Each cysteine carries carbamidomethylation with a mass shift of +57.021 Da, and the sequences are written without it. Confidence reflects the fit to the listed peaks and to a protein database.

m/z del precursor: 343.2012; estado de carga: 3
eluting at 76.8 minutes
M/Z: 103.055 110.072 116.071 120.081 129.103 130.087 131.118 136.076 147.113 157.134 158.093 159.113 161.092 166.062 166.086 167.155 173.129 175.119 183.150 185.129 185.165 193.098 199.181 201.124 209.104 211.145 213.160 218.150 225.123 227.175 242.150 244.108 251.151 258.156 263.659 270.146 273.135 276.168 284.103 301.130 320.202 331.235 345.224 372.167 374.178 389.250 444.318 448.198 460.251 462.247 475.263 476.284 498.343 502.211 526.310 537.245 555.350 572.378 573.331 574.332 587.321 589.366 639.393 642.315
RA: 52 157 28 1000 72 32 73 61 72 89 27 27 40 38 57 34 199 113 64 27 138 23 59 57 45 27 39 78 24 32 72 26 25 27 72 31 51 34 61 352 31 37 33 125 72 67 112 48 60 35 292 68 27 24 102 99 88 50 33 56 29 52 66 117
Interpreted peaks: 110.072: H immonium; 158.093: y1-NH3; 161.092: a2; 175.119: y1; 258.156: y2-H2O; 263.659: y4++; 276.168: y2; 320.202: y5++; 389.250: y3; 526.310: y4; 639.393: y5
Peptide: TSSLLHLTR (confidence 90%)
Chemical formula: C44H78N14O14
Precursor mass error: -0.4 ppm
Bonds covered: 5 of 8
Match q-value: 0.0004
From protein: Essential for reactive oxygen species protein (CYBC1, A0A8V1AM90)
Protein positions: 9-17
Taxon: Gallus gallus
Neutral mass: 1026.582 Da
Residues whose order the peaks leave open: T1-L4

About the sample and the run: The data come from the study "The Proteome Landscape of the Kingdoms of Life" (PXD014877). Sample conditions: organism: Gallus gallus; fraction: high-pH fraction 7. The proteins had been digested by trypsin. Recorded with HCD fragmentation (instrument: Q Exactive).